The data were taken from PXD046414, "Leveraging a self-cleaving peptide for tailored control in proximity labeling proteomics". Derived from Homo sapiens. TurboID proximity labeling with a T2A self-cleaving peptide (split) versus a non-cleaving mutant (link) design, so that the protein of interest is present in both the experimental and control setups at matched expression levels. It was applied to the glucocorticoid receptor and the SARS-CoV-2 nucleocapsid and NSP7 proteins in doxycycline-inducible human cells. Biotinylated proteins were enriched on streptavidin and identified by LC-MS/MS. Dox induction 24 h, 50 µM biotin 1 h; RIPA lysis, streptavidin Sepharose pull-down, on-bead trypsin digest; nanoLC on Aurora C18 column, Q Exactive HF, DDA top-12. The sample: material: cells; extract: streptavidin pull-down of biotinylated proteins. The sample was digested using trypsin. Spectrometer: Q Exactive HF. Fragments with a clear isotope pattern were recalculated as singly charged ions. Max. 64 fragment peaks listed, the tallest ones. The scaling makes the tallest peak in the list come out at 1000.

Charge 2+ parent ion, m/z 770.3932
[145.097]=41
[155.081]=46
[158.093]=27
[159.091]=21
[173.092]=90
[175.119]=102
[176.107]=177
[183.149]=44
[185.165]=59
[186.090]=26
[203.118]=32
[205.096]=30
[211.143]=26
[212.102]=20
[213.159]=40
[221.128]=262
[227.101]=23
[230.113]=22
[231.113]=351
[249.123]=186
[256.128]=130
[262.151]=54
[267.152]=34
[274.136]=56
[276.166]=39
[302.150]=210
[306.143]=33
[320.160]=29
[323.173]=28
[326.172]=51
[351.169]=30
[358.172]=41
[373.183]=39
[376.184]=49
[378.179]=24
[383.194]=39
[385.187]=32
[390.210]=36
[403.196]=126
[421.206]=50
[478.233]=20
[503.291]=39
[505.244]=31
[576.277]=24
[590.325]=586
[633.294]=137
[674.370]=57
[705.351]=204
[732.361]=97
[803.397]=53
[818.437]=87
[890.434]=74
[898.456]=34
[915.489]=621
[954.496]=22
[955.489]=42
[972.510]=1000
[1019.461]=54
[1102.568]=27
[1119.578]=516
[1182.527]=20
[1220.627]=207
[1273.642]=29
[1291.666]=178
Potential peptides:
#1 FTATFGPLDSLNTR | 99%
Modified residues: none; Error: -0.7 ppm; Bonds covered: 12 of 13; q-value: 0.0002; Protein's organism: Homo sapiens; Peptide ends: one end was not made by the enzyme
Peak labels: 145.097 (internal-TA-CO), 155.081 (internal-GP), 158.093 (y1-NH3), 173.092 (internal-TA), 175.119 (y1), 183.149 (internal-PL-CO), 205.096 (internal-FG), 211.143 (internal-PL), 221.128 (a2), 231.113 (b2-H2O), 249.123 (b2), 276.166 (y2), 302.150 (b3-H2O), 306.143 (internal-TFG), 320.160 (b3), 326.172 (internal-PLD), 373.183 (y3-NH3), 383.194 (internal-GPLD), 390.210 (y3), 403.196 (b4-H2O), 421.206 (b4), 503.291 (y4), 590.325 (y5), 705.351 (y6), 818.437 (y7), 898.456 (y8-NH3), 915.489 (y8), 954.496 (y9-H2O), 955.489 (y9-NH3), 972.510 (y9), 1119.578 (y10), 1220.627 (y11), 1273.642 (y12-H2O), 1291.666 (y12)